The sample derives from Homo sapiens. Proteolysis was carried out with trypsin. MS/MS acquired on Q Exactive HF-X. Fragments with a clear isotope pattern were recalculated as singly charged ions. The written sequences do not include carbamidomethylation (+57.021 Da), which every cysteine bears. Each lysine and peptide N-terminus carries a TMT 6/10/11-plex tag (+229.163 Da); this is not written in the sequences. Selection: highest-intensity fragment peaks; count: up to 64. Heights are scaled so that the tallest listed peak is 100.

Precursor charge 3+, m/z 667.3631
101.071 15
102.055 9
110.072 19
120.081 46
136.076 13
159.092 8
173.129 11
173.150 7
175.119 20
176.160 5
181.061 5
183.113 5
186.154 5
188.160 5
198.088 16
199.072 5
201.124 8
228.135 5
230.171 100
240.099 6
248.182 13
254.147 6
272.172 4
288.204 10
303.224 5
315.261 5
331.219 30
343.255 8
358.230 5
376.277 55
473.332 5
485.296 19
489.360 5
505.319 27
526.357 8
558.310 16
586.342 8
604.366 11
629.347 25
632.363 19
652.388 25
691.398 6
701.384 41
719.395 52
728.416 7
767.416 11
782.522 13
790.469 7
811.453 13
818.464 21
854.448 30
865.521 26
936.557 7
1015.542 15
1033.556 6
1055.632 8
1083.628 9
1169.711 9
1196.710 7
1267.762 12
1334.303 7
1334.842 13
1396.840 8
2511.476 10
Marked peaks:
* 376.28 = y_1 +K
* 505.32 = y_2 +E
* 652.39 = y_3 +F
* 767.42 = y_4 +D
* 854.45 = y_5 +S
* 331.22 = b_1 +T
* 485.30 = b_3 +PG
* 632.36 = b_4 +F
* 719.40 = b_5 +S
* 818.46 = b_6 +V
* 1033.56 = b_8 +QS
* 701.38 = b_5-H2O
* 1015.54 = b_8-H2O
* 303.22 = a_1
* 604.37 = a_4
* 691.40 = a_5
* 790.47 = a_6
* 173.13 = SI-CO internal
* 183.11 = SI-H2O internal
* 201.12 = SI internal
* 228.14 = VQ internal
* 101.07 = imm(Q)
* 102.06 = imm(E)
* 120.08 = imm(F)
* 230.17 = tag ion
Candidate: TPGFSVQSISDFEK
Est. probability: 0.99
Close rivals: none
Modified residues: only the fixed ones
Elemental formula: C85[13C]8H144N18[15N]2O28
Precursor error: +0.3 ppm
Bond coverage: 11 of 13
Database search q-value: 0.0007
Protein match: Protein AATF (AATF, Q9NY61)
Residues: 146-159
Order not shown by the fragments: P2-G3, Q7-S8